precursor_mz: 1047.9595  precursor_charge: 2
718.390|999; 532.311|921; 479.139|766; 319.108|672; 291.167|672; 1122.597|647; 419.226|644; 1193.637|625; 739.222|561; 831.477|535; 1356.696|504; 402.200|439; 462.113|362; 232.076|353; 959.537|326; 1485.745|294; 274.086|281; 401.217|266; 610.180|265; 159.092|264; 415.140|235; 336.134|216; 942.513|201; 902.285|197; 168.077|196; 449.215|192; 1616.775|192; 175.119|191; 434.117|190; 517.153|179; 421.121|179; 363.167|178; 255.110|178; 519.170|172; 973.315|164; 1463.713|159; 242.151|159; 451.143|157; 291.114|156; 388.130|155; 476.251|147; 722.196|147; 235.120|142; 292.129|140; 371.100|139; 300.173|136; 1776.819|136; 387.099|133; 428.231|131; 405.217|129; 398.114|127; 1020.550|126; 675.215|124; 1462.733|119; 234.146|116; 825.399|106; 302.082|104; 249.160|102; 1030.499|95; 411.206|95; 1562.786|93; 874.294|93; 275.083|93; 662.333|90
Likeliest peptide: [Carbamidomethyl]-M[Oxidation]NC[Carbamidomethyl]MEYAYQLWLQGSK
ID confidence: 0.55
Could also be: other - 0.45
Observed mass: 2093.904 Da
Labelled peaks: 718.390 y6, 532.311 y5, 479.139 b3, 319.108 b2, 291.167 y3, 1122.597 y9, 419.226 y4, 1193.637 y10, 739.222 b5, 831.477 y7, 1356.696 y11, 402.200 y4-NH3, 462.113 b3-NH3, 959.537 y8, 1485.745 y12, 401.217 y4-H2O, 610.180 b4, 159.092 imm. W, 415.140 b3-CH4SO, 942.513 y8-NH3, 902.285 b6, 1616.775 y13, 421.121 internal C[Carbamidomethyl]ME, 363.167 internal AYQ, 255.110 b2-CH4SO, 242.151 internal QL, 451.143 a3, 291.114 a2, 476.251 internal AYQL, 722.196 b5-NH3, 292.129 internal YQ, 300.173 internal LW, 1776.819 y14, 428.231 internal QLW, 405.217 internal YQL, 234.146 y2, 302.082 b2-NH3, 874.294 a6, 275.083 internal NC[Carbamidomethyl]

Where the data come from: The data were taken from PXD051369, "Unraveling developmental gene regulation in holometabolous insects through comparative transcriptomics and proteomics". Sample: Bombyx mori. Sample details: material: whole animal; time: pupa, day 3 post-pupation; stage: pupa. Protease: trypsin. Mass spectrometer: Orbitrap Exploris 480. Fragmentation method: HCD.